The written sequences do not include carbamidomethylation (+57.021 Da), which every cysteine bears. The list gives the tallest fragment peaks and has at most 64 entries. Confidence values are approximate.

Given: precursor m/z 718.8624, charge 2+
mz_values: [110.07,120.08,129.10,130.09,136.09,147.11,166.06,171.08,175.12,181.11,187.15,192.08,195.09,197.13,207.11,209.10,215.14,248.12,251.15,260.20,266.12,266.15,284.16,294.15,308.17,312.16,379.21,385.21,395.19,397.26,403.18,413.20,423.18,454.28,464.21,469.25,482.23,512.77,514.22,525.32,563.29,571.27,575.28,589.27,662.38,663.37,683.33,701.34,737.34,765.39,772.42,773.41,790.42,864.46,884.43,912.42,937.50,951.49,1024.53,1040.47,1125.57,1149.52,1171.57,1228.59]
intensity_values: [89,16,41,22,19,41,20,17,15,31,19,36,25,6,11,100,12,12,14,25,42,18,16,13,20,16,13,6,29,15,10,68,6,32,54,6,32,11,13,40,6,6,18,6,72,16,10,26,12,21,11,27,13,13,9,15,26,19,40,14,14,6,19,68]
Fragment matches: 147.11 is y1 +K, 260.20 is y2 +L, 397.26 is y3 +H, 454.28 is y4 +G, 525.32 is y5 +A, 662.38 is y6 +H, 790.42 is y7 +Q, 937.50 is y8 +F, 469.25 is y8^2+, 1024.53 is y9 +S, 512.77 is y9^2+, 1125.57 is y10 +T, 563.29 is y10^2+, 312.16 is b3 +(pyro)-QSL, 413.20 is b4 +T, 912.42 is b8, 1040.47 is b10 +AG, 589.27 is b11^2+ +H, 129.10 is y1-H2O, 130.09 is y1-NH3, 773.41 is y7-NH3, 294.15 is b3-H2O, 395.19 is b4-H2O, 482.23 is b5-H2O, 171.08 is a2, 284.16 is a3, 385.21 is a4, 884.43 is a8, 181.11 is int(HA-CO), 187.15 is int(LT-CO), 195.09 is int(GH), 197.13 is int(LT-H2O), 209.10 is int(HA), 215.14 is int(LT), 251.15 is int(HL), 266.12 is int(QH), 308.17 is int(GHL), 379.21 is int(AGHL), 403.18 is int(HAGH), 464.21 is int(TSFQ), 110.07 is imm. H, 120.08 is imm. F
Candidate: (pyro)-QSLTSFQHAGHLK
How sure: highly likely
Alternatives: n/a
Mods: cyclisation to pyroglutamate on the N-terminus | Theoretical neutral mass: 1435.7208 Da | Share of listed intensity explained: 74% | Backbone bonds with an ion: 10 of 12 | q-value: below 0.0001 | Protein: NADP-specific glutamate dehydrogenase (gdh, P00369) | Residues: 279-291

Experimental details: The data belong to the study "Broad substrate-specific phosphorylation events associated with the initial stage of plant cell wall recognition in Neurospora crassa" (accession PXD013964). The sample was taken from Neurospora crassa. Proteins were digested with trypsin. Instrument | Q Exactive.